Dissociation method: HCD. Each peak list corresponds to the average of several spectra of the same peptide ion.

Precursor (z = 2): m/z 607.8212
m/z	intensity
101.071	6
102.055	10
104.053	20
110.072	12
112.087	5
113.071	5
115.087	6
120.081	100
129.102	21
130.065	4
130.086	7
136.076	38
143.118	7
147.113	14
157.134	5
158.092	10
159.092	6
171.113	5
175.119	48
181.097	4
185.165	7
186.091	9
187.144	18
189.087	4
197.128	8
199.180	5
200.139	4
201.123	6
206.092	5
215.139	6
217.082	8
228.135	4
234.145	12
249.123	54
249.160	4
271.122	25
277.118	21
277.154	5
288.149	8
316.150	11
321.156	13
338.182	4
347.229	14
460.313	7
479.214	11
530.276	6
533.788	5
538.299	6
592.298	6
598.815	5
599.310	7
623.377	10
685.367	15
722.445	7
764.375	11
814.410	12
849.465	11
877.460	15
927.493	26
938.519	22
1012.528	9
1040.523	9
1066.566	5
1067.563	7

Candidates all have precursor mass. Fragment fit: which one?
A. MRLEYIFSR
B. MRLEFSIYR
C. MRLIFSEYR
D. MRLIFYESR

Answer: B, MRLEFSIYR.

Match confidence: firm, 99%
What each peak is: Imm-E (102.055), Imm-M (104.053), Imm-R-NH3 (112.087), Imm-F (120.081), Imm-Y (136.076), y1-NH3 (158.092), y1 (175.119), internal SI (201.123), internal EF-CO (249.123), internal IY-CO (249.160), b2-NH3 (271.122), internal EF (277.118), internal IY (277.154), b2 (288.149), y2-NH3 (321.156), y2 (338.182), b4 (530.276), y8-NH3 2+ (533.788), y4 (538.299), precursor-H2O 2+ (598.815), precursor-NH3 2+ (599.310), y5 (685.367), b6 (764.375), y6 (814.410), a7 (849.465), b7 (877.460), y7 (927.493), a8 (1012.528), b8 (1040.523), y8-NH3 (1066.566), y8-NH3 13C (1067.563)